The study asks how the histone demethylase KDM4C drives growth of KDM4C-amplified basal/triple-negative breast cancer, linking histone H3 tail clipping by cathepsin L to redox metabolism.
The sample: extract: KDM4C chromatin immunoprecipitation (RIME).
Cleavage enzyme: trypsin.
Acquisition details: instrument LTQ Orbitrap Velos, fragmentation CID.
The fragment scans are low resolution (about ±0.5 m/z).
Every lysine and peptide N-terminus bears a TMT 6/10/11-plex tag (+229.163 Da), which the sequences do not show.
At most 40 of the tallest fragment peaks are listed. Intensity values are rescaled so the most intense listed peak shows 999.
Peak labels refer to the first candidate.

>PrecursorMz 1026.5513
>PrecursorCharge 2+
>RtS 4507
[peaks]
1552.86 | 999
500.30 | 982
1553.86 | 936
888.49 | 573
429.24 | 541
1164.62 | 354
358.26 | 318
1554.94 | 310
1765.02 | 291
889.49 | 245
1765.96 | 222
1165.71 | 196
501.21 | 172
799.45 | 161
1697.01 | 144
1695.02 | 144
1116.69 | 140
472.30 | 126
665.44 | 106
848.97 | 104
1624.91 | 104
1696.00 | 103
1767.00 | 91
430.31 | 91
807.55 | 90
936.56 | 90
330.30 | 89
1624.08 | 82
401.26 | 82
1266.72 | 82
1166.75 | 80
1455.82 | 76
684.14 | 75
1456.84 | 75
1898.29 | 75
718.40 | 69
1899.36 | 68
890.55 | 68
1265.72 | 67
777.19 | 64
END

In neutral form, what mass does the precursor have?
Take the m/z, subtract 1.00728, multiply what remains by 2, and you get 2051.088 Da.

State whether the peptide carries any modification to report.
No reportable modification.

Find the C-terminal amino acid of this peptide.
That is arginine (R).

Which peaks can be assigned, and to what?
* 330.30 = a1
* 358.26 = b1
* 401.26 = a2
* 429.24 = b2
* 430.31 = b2 isotope
* 472.30 = a3
* 500.30 = b3
* 501.21 = b3 isotope
* 718.40 = y5
* 777.19 = y13++
* 799.45 = y6-H2O
* 807.55 = b6
* 888.49 = y7
* 889.49 = y7 isotope
* 936.56 = b7
* 1116.69 = y9
* 1164.62 = b9
* 1165.71 = b9 isotope
* 1455.82 = y12
* 1456.84 = y12 isotope
* 1552.86 = y13
* 1553.86 = y13 isotope
* 1624.08 = y14
* 1695.02 = y15
* 1696.00 = y15 isotope
* 1765.02 = b14
* 1765.96 = b14 isotope

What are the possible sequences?
1. QAAPPIELDAVWEDIR	0.99

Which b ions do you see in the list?
b1, b2, b3, b6, b7, b9 and b14.

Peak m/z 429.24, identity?
The ion at m/z 429.24 is b2, corresponding to the first 2 residues (QA), charge 1+.

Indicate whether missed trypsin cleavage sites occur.
None present.